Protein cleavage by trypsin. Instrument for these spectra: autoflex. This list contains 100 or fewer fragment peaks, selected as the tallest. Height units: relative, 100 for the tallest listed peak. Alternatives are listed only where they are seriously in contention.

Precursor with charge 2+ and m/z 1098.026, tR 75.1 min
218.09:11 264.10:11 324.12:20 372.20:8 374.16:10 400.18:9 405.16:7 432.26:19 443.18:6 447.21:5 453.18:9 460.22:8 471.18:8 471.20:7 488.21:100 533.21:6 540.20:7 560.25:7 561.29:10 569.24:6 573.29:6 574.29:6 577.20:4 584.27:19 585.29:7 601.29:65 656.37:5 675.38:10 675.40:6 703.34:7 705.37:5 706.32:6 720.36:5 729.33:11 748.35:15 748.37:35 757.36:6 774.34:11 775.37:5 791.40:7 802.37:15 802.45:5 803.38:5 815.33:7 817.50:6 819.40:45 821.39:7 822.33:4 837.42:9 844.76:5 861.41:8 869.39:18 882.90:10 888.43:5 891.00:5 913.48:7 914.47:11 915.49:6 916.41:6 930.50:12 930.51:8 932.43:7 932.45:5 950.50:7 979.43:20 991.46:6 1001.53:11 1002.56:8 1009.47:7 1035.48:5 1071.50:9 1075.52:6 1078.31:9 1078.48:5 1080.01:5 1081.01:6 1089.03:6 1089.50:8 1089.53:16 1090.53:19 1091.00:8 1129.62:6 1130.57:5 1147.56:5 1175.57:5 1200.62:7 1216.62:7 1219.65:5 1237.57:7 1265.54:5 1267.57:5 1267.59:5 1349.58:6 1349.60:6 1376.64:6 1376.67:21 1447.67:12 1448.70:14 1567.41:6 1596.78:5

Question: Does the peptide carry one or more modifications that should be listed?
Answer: Reportable modification: yes; carbamidomethylation on C8.

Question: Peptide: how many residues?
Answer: Peptide length = 18 residues.

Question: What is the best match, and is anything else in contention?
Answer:
1. NPEFIFAC[Carbamidomethyl]SQAQQLEWVK (confident)

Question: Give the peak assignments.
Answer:
b4	488.21
b5	601.29
b7	819.40
b6	748.37
y11	1376.67
b8	979.43
b3-NH3	324.12
y3	432.26
b5-NH3	584.27
p-NH3²⁺	1089.53
b7-NH3	802.37
y7	930.50
y12	1447.67
y8	1001.53
y4	561.29
b4-NH3	471.18
y7-NH3	913.48
y10	1216.62
a11	1237.57
a7	791.40
p-H2O²⁺	1089.03
y9	1129.62
y5-H2O	656.37
b11	1265.54
y6	802.45

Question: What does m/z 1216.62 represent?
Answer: The peak at m/z 1216.62 is the ion y10, which here means the last 10 residues (SQAQQLEWVK), charge 1+.